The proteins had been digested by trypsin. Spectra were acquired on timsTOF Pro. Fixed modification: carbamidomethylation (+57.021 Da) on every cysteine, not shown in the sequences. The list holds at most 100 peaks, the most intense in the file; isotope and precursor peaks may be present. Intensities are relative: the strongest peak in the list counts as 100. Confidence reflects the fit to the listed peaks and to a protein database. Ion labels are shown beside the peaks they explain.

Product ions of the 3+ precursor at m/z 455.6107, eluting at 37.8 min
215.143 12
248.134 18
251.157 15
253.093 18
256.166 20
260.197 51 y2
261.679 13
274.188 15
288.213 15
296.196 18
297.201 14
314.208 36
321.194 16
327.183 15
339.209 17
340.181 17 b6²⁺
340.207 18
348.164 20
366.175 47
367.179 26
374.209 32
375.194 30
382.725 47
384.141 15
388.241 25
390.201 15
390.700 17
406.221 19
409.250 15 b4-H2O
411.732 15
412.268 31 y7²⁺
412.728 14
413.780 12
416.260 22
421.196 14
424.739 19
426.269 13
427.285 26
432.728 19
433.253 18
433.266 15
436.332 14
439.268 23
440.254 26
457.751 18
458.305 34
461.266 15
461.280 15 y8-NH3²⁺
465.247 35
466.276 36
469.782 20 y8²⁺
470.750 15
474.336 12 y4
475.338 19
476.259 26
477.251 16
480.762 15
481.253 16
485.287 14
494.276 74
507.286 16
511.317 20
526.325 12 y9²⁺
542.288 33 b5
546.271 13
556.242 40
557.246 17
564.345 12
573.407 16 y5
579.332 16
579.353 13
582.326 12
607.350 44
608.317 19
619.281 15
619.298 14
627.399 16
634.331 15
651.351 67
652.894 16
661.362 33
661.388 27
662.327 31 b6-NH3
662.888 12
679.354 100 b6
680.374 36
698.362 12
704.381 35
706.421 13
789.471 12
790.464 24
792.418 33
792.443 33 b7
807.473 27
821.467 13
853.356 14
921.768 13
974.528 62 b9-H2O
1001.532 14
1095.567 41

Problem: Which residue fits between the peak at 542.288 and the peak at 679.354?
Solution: gap=137.066; residue=histidine (H); residue mass=137.059

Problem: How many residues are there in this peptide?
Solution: Its length is 12 residues.

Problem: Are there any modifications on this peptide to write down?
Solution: No, none to report.

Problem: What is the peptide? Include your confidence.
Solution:
  ANKLDHIVTIIK (prob. 98%)

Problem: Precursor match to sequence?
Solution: Calculated m/z 455.6135 implies an error of -6.2 ppm.

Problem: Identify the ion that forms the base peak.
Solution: The identity of the m/z 679.354 peak is b6: the first 6 residues (ANKLDH), charge 1+.

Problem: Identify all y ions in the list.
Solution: y2, y4, y5, y7, y8 and y9.